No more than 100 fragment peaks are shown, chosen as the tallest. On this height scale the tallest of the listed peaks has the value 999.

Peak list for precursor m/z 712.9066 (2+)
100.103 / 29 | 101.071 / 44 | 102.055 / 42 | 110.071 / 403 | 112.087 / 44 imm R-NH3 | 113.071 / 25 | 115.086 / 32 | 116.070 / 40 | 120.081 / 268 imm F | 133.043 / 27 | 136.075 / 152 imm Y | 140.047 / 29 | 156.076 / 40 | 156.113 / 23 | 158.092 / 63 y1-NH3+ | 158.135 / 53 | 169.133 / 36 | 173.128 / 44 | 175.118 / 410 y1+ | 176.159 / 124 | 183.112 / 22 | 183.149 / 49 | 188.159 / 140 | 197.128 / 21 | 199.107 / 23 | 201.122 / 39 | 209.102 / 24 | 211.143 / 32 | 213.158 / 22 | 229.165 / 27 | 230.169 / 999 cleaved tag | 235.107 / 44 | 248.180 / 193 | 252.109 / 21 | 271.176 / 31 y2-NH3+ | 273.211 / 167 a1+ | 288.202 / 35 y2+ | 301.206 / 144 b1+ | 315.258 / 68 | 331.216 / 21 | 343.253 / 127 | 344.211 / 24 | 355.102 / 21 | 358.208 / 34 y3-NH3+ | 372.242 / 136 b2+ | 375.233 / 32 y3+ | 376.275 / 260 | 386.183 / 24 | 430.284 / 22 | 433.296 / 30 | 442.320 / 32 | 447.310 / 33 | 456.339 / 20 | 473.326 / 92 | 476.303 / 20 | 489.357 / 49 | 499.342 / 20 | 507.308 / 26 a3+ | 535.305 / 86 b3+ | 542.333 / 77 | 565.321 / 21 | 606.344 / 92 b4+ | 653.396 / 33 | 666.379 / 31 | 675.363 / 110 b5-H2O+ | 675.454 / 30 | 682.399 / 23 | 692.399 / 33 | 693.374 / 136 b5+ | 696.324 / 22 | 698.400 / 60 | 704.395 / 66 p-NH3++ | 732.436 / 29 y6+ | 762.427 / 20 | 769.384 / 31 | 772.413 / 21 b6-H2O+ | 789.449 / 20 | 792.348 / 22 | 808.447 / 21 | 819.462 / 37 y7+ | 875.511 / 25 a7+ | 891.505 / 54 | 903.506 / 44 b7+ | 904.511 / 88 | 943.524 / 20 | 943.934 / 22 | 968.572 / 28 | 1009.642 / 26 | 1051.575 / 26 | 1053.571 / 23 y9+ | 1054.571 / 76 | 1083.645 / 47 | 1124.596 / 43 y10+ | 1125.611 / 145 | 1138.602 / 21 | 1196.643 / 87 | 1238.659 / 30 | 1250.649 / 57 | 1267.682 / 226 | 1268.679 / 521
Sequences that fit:
#1 [+229.1629]-AAYASPIFSIR [99%]
PTMs: a TMT 6/10/11-plex tag on the N-terminus
Error: -2.8 ppm
Explained intensity: 42%
Organism: Nematostella vectensis

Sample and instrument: The specimen is from Nematostella vectensis. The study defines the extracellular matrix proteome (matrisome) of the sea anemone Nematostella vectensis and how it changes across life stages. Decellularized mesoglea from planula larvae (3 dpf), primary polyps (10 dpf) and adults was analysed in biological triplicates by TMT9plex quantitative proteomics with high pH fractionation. Conditions of this sample: material: decellularized mesoglea (extracellular matrix). Protein cleavage by trypsin. Spectra were acquired on Q Exactive.